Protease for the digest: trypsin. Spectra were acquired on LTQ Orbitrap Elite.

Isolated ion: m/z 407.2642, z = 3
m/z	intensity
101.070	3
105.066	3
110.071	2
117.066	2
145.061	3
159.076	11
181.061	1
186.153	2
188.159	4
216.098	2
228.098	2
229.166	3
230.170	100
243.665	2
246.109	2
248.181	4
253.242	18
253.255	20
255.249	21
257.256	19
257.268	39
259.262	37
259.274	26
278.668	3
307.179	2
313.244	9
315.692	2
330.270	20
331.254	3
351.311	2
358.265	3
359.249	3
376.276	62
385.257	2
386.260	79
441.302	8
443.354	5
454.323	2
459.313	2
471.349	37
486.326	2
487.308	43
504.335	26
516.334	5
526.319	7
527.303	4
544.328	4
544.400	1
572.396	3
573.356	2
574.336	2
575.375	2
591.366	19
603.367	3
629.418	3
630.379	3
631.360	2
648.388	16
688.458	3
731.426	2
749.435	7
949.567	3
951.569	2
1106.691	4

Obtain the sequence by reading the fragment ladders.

Precursor m/z = 407.2642, charge = 3+, neutral mass = 1218.771 Da.

The y series goes from the C-terminus, and its starting value is water plus a proton (19.018):
y1 376.276: +357.258 = K(+229.16)
y2 504.335: +128.059 = Q
y3 591.366: +87.031 = S
y4 648.388: +57.022 = G
y5 749.435: +101.047 = T
y6 1106.691: +357.256 = K(+229.16)
Last y ion to MH+: 113.09 = L/I

Stepping through the b ions from the N-terminus, beginning from a proton (1.007):
b2 471.349: +470.342 = a gap that may be K(+229.16) + L/I (this step gives no order)
b3 572.396: +101.047 = T
b4 629.418: +57.022 = G
How far from the last b ion to MH+ minus water? 572.35 = a stretch that the mass alone does not identify

Peptide matched to the spectrum: LK(tmt)TGSQK(tmt), computed mass 1218.770 Da. Telling L from I takes more than these masses.

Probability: 0.99
Annotation:
ion	m/z
Q immonium	101.070
internal-TGS-H2O	228.098
cleaved tag	230.170
internal-TGS	246.109
y4-H2O++	315.692
y1-H2O+	358.265
y1-NH3+	359.249
y1+	376.276
a2+	443.354
b2-NH3+	454.323
b2+	471.349
y2-H2O+	486.326
y2-NH3+	487.308
y2+	504.335
internal-K(tmt)TG	516.334
a3+	544.400
b3+	572.396
y3-H2O+	573.356
y3-NH3+	574.336
y3+	591.366
internal-K(tmt)TGS	603.367
b4+	629.418
y4-H2O+	630.379
y4-NH3+	631.360
y4+	648.388
y5-H2O+	731.426
y5+	749.435
y6+	1106.691